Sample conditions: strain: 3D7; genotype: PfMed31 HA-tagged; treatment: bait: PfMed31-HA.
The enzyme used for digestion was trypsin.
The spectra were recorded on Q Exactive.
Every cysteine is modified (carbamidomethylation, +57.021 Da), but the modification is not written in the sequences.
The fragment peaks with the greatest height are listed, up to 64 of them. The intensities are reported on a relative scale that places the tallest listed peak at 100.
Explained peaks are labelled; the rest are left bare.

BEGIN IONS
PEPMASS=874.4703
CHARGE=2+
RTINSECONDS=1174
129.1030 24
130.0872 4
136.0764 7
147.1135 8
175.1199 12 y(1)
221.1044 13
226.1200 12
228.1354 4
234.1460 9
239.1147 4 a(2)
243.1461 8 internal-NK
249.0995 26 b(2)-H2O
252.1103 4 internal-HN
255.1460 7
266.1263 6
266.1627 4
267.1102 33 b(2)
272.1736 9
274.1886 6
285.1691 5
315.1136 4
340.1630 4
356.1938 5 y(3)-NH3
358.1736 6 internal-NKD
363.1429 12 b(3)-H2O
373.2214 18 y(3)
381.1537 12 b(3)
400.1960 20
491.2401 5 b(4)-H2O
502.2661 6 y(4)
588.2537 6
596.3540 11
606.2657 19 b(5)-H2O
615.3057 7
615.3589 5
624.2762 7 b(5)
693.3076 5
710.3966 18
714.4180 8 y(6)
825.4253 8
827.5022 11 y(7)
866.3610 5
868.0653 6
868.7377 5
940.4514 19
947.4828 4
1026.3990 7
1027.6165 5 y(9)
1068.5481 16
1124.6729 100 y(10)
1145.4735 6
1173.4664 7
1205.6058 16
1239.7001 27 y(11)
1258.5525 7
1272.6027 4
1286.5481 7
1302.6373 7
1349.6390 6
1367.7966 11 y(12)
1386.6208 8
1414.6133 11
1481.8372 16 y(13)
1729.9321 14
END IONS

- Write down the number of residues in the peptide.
  The peptide has 15 residues.

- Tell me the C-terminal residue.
  R, arginine.

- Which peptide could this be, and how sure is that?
  * EHNKDPSILVLEPTR - 98%

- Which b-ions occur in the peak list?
  b2, b3 and b5.

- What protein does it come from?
  RNA helicase (PF3D7_0504400, Q8I457), residues 253 to 267.